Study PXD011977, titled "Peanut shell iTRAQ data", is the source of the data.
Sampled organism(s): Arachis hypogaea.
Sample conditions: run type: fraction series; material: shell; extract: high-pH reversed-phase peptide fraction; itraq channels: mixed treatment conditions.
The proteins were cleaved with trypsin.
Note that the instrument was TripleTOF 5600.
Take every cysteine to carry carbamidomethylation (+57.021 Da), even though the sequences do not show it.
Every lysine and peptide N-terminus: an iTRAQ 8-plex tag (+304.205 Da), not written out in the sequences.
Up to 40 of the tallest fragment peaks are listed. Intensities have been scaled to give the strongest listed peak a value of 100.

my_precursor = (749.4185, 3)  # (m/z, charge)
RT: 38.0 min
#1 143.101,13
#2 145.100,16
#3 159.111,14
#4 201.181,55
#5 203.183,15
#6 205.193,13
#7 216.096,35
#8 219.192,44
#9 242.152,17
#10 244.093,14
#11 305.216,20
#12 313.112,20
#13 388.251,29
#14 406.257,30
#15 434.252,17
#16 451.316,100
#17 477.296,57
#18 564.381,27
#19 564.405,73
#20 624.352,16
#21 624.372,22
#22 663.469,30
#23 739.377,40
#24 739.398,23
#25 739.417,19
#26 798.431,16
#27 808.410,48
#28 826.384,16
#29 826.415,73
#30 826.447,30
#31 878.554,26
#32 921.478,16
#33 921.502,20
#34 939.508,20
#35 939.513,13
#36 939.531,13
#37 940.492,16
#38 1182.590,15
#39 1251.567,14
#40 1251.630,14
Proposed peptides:
1. TAFDSLQDSVSQVIK, probability 0.99
Chemical formula: C85[13C]14H164N24[15N]2O32
Calculated mass: 2245.2415 Da
Backbone bonds with an ion: 11 of 14
Protein's organism: Arachis hypogaea
Observed mass: 2245.234 Da
Order not shown by the fragments: Q7-D8, S9-V10, S11-Q12
Peaks accounted for: {"SQ internal": 216.096, "QD internal": 244.093, "b1": 406.257, "y1": 451.316, "b2": 477.296, "y2": 564.405, "b3": 624.372, "y3": 663.469, "b4": 739.398, "a5": 798.431, "b5-H2O": 808.410, "b5": 826.415, "y5": 878.554, "b6-H2O": 921.502, "b6": 939.508, "b8": 1182.590, "b9-H2O": 1251.630}